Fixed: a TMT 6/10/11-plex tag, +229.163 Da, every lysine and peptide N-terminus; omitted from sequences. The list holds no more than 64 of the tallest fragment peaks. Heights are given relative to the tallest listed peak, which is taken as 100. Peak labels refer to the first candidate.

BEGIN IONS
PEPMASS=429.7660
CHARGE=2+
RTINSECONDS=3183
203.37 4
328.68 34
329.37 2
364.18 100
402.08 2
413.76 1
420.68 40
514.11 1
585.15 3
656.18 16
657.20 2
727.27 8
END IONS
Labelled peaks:
420.68 prec-H2O 2+
514.11 b4
585.15 b5
656.18 b6
657.20 b6 iso1
727.27 b7
Candidates: {"AAAAAAAL": 0.99}
Formula: C35[13C]4H68N9[15N]O11; Mass error: +0.1 ppm; Bonds covered: 4 of 7; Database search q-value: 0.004; Neutral mass: 857.517 Da; Peptide ends: one end was not made by the enzyme; Order taken from the database: A1-A4

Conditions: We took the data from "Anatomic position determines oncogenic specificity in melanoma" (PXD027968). The specimen is from Homo sapiens. Experimental condition: strain: WM3918; material: melanoma cells; genotype: CRKL overexpression; extract: anti-V5 immunoprecipitation; multiplexed groups: V5-tagged CRKL bait (6 replicates) and untagged CRKL control (5 replicates). Protease for the digest: trypsin. Acquisition details: instrument Orbitrap Fusion Lumos, fragmentation CID. Fragment m/z values are accurate only to about 0.5.